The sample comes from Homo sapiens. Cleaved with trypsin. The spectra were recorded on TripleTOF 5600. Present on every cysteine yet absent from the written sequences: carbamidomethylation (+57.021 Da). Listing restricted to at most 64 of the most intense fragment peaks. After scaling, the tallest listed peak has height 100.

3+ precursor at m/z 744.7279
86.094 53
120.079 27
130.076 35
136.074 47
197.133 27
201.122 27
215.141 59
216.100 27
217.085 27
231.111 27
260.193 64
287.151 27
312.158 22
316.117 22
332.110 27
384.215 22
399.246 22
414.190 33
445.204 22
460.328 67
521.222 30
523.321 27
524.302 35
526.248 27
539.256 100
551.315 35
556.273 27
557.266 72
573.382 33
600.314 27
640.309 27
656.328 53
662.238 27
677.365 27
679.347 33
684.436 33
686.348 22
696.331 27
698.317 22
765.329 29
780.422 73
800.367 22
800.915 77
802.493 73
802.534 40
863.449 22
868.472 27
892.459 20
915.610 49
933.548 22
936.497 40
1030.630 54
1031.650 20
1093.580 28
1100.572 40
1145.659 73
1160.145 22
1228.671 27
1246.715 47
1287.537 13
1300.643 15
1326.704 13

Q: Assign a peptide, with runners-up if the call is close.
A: ELENAVGSWTDDLTQLSLLK [99%]

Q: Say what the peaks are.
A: 260.193 -> y2, 460.328 -> y4, 573.382 -> y5, 802.493 -> y7, 915.610 -> y8, 1030.630 -> y9, 1145.659 -> y10, 1246.715 -> y11, 557.266 -> b5, 656.328 -> b6, 800.367 -> b8, 684.436 -> y6-NH3, 1228.671 -> y11-H2O, 780.422 -> y14-NH3²⁺, 539.256 -> b5-H2O, 696.331 -> b7-NH3, 215.141 -> a2, 217.085 -> internal TD, 332.110 -> internal TDD, 445.204 -> internal TDDL, 86.094 -> immonium L/I, 1031.650 -> y9 M+1

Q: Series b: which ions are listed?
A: b5, b6 and b8.